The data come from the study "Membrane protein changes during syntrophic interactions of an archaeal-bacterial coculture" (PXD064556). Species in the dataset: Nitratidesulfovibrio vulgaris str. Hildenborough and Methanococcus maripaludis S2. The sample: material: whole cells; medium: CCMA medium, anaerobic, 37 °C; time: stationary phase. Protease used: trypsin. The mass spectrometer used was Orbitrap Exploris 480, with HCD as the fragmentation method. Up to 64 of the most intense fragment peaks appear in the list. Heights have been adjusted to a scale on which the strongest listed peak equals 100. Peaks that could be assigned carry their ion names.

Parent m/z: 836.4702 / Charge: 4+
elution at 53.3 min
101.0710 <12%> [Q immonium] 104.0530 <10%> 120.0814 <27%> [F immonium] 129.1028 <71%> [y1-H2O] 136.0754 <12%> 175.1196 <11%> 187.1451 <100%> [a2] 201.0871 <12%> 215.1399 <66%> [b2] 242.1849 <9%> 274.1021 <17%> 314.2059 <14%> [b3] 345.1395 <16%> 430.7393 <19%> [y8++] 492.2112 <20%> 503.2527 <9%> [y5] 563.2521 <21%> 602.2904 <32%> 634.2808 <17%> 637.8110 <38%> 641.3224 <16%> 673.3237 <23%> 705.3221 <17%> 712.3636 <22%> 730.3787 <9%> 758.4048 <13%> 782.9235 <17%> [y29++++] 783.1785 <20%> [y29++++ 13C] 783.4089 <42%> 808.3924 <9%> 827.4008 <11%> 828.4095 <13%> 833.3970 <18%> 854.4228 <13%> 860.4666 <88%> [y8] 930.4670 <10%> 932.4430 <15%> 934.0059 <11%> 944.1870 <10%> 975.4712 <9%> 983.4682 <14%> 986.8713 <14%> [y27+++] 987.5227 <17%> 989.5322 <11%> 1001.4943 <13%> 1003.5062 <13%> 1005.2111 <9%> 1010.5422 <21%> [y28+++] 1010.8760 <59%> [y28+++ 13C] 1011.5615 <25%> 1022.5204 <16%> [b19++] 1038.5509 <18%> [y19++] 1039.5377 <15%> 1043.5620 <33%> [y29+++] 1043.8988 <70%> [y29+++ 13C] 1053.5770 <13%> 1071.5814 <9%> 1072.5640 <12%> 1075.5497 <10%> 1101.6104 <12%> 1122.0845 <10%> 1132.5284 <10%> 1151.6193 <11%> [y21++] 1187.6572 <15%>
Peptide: TIVAEDVNKALIAADKFEDVVLKPLFGNQGK
Match confidence: about even
Precursor neutral mass: 3341.852 Da